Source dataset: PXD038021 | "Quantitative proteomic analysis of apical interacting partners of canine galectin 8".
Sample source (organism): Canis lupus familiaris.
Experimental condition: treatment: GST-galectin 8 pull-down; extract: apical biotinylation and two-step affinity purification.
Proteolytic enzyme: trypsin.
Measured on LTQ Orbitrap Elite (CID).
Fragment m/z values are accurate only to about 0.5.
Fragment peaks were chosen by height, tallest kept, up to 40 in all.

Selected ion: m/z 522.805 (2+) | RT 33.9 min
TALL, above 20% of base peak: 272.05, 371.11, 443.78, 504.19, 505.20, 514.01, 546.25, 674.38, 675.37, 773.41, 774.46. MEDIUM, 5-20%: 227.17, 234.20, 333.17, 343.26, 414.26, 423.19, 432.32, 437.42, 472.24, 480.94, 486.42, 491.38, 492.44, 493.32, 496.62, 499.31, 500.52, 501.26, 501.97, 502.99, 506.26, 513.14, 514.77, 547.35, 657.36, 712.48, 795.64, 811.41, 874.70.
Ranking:
  TGLVQNVVSK	99%
Modified residues: none
Molecular formula: C45H81N13O15
Calculated monoisotopic mass: 1043.5975 Da
Intensity explained: 70%
Cleavages seen: 8 of 9
Source protein: Solute carrier family 22 member 23 (SLC22A23, A0A8C0MVZ5)
Protein's organism: Canis lupus
Neutral mass: 1043.595 Da
Stretches of unproven order: S9-K10
Fragment annotation: 234.20 = y2, 333.17 = y3, 432.32 = y4, 546.25 = y5, 674.38 = y6, 773.41 = y7, 443.78 = y8++, 472.24 = y9++, 272.05 = b3, 371.11 = b4, 499.31 = b5, 712.48 = b7, 811.41 = b8, 414.26 = y4-H2O, 657.36 = y6-NH3, 343.26 = a4, 514.01 = precursor-H2O++, 547.35 = y5 isotope, 675.37 = y6 isotope, 774.46 = y7 isotope